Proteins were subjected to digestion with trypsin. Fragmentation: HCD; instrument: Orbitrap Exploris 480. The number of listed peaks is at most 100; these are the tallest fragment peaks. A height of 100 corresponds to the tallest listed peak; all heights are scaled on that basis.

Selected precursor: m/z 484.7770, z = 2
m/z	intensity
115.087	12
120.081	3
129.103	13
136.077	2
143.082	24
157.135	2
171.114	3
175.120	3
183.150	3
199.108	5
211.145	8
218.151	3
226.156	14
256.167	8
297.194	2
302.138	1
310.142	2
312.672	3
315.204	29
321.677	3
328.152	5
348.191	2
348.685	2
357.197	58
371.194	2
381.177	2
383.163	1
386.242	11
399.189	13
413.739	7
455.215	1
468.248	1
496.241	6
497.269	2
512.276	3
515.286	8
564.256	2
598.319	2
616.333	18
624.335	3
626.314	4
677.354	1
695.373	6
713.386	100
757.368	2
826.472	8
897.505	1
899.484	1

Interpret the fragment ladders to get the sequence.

The precursor appears at m/z 484.7770 with charge 2+; its neutral mass is 967.539 Da.

The y-ion series, read from the C-terminus, with a start of 19.018 (water plus a proton):
y2 218.151: +199.133 = a gap consistent with A + K
y3 315.204: +97.053 = P
y4 386.242: +71.038 = A
y5 515.286: +129.044 = E
y6 616.333: +101.047 = T
y7 713.386: +97.053 = P
y8 826.472: +113.086 = L/I
y9 897.505: +71.033 = A
Remainder from the last y ion to MH+: 71.04 = A

b-ion series, N-terminus onward, starting at 1.007 (a proton):
b2 143.082: +142.075 = perhaps A + A
b3 256.167: +113.085 = L/I

Together the steps give AALPTEAP[gap 199.133], with each open stretch written as its mass. L = Leu or Ile.

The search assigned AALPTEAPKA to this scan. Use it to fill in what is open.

199.133 = KA (calculated 199.132)
The peptide's calculated mass is 967.534 Da.

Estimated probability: 0.99
Ion assignments: 218.15 (y2), 315.20 (y3), 386.24 (y4), 515.29 (y5), 616.33 (y6), 713.39 (y7), 357.20 (y7++), 826.47 (y8), 413.74 (y8++), 897.51 (y9), 143.08 (b2), 256.17 (b3), 297.19 (y3-H2O), 497.27 (y5-H2O), 598.32 (y6-H2O), 695.37 (y7-H2O), 348.19 (y7-H2O++), 348.69 (y7-NH3++), 115.09 (a2), 171.11 (int. PT-CO), 183.15 (int. LP-CO), 199.11 (int. PT), 211.15 (int. LP), 226.16 (int. PK), 302.14 (int. TEA), 310.14 (int. PTE-H2O), 328.15 (int. PTE), 399.19 (int. PTEA), 496.24 (int. PTEAP), 624.34 (int. PTEAPK)